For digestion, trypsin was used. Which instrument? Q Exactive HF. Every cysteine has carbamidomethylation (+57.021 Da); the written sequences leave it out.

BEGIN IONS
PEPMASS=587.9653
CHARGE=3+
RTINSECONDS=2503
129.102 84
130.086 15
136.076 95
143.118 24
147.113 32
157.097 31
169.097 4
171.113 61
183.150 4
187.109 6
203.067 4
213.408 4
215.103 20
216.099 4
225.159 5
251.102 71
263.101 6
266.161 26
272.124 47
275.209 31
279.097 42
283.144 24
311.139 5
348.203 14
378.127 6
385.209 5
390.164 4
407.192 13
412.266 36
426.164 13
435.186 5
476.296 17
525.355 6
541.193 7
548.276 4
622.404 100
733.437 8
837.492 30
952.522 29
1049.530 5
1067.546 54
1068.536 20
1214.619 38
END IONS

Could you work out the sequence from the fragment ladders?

The precursor ion at m/z 587.9653 carries charge 3+, so its neutral mass is 1760.874 Da.

From a start of water plus a proton (19.018), the y ions read from the C-terminal end:
y1 147.113: +128.095 = K
y2 275.209: +128.096 = K
y3 412.266: +137.057 = H
y4 525.355: +113.089 = L/I
y5 622.404: +97.049 = P
y7 837.492: +215.088 = a gap that fits N + T, or Q + S (order open)
y8 952.522: +115.030 = D
y9 1067.546: +115.024 = D
y10 1214.619: +147.073 = F
Gap from the last y ion to MH+: 547.26 = an open gap

b series | from N-terminus | start H+ (1.007):
b2 171.113: +170.106 = a gap that fits A + V, or G + L/I (order open)
b4 385.209: +214.096 = a gap that fits D + V (order open)
b5 548.276: +163.067 = Y

These singly charged ions give only part of the sequence: [gap 170.106][gap 214.096]YFDD[gap 215.088]PLHKK. Leu and Ile weigh the same, so both are written L.

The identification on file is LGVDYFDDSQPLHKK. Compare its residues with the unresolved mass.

The gap of 170.106 is LG, calculated 170.106.
The gap of 214.096 is VD, calculated 214.095.
The gap of 215.088 is SQ, calculated 215.091.
Its calculated mass is 1760.873 Da, and the precursor gives 1760.874.

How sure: 0.99
Explained peaks: y1 +K (147.11) | y2 +K (275.21) | y3 +H (412.27) | y4 +L (525.36) | y5 +P (622.40) | y7 +SQ (837.49) | y8 +D (952.52) | y9 +D (1067.55) | y10 +F (1214.62) | b2 +LG (171.11) | b4 +VD (385.21) | b5 +Y (548.28) | y1-18 (129.10) | y1-17 (130.09) | y6-17 (733.44) | y9-18 (1049.53) | a2 (143.12) | internal GV (157.10) | internal VD-28 (187.11) | internal DS (203.07) | internal VD (215.10) | internal SQ (216.10) | internal DY-28 (251.10) | internal FD (263.10) | internal HK (266.16) | internal GVD (272.12) | internal DY (279.10) | internal YF-28 (283.14) | internal YF (311.14) | internal PLH (348.20) | internal FDD (378.13) | internal DYF (426.16) | internal GVDY (435.19) | internal PLHK (476.30) | internal DYFD (541.19) | Y immonium (136.08)